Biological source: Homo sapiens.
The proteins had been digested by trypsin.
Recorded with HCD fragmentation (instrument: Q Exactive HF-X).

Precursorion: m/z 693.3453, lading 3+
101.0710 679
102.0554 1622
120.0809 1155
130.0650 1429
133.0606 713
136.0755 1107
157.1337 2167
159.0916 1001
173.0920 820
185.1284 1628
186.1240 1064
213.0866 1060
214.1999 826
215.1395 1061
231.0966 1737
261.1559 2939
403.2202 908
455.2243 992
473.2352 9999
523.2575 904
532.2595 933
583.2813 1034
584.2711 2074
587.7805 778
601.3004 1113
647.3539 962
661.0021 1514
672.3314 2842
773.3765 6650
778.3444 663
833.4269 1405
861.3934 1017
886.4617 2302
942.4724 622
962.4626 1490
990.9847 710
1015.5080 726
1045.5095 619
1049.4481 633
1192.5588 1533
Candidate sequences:
#1 IAYK[Carbamidomethyl]NWETEITAQPDGGK | 70%
Matched peaks:
mz,ion
101.0710,imm. Q
102.0554,imm. E
136.0755,imm. Y
157.1337,a2
159.0916,imm. W
173.0920,int(TA)
185.1284,b2
186.1240,y2-18
213.0866,int(PD)
215.1395,int(IT)
231.0966,int(ET)
261.1559,y3
455.2243,y5-18
473.2352,y5
523.2575,b8-18(2+)
532.2595,b8(2+)
583.2813,y6-18
584.2711,y6-17
587.7805,b9-18(2+)
601.3004,y6
647.3539,b5
672.3314,y7
773.3765,y8
833.4269,b6
886.4617,y9
962.4626,b7
1015.5080,y10
1045.5095,b8-18
1192.5588,b9